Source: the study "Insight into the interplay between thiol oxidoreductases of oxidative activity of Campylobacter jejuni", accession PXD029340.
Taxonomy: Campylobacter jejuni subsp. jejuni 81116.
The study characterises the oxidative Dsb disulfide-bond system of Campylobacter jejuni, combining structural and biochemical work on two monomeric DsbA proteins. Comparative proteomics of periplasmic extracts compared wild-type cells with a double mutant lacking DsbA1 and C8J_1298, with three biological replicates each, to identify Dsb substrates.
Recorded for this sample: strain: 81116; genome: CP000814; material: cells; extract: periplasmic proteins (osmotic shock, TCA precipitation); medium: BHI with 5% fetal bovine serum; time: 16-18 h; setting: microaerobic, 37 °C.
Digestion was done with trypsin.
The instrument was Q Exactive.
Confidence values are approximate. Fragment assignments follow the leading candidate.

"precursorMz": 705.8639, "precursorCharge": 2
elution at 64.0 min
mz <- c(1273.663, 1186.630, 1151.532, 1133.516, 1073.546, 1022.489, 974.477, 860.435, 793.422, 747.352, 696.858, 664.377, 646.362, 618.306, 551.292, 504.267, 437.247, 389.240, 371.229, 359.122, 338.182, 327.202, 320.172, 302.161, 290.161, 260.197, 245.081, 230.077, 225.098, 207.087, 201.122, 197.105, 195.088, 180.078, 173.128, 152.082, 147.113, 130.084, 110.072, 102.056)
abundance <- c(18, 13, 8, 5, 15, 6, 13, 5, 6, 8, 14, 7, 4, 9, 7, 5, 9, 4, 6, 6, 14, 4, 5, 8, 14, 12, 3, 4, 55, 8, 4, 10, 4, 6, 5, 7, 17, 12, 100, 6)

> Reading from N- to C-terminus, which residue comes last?
It is lysine (K).

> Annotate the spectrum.
y(1)+ +K = 147.113; y(2)+ +L = 260.197; y(3)+ +E = 389.240; y(4)+ +D = 504.267; y(5)+ +N = 618.306; y(6)+ +E = 747.352; y(7)+ +L = 860.435; y(8)+ +N = 974.477; y(9)+ +V = 1073.546; y(10)+ +I = 1186.630; y(11)+ +S = 1273.663; b(2)+ +HS = 225.098; b(3)+ +I = 338.182; b(4)+ +V = 437.247; b(5)+ +N = 551.292; b(6)+ +L = 664.377; b(7)+ +E = 793.422; b(9)+ +ND = 1022.489; b(10)+ +E = 1151.532; y(1)-NH3+ = 130.084; y(3)-H2O+ = 371.229; b(2)-H2O+ = 207.087; b(3)-H2O+ = 320.172; b(6)-H2O+ = 646.362; b(10)-H2O+ = 1133.516; a(2)+ = 197.105; prec-H2O++ = 696.858; int(SI-CO) = 173.128; int(SI) = 201.122; int(ND) = 230.077; int(IVN) = 327.202; int(END) = 359.122; immonium E = 102.056; immonium H = 110.072

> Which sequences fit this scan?
HSIVNLENDELK [0.99]

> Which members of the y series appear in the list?
y1, y2, y3, y4, y5, y6, y7, y8, y9, y10 and y11.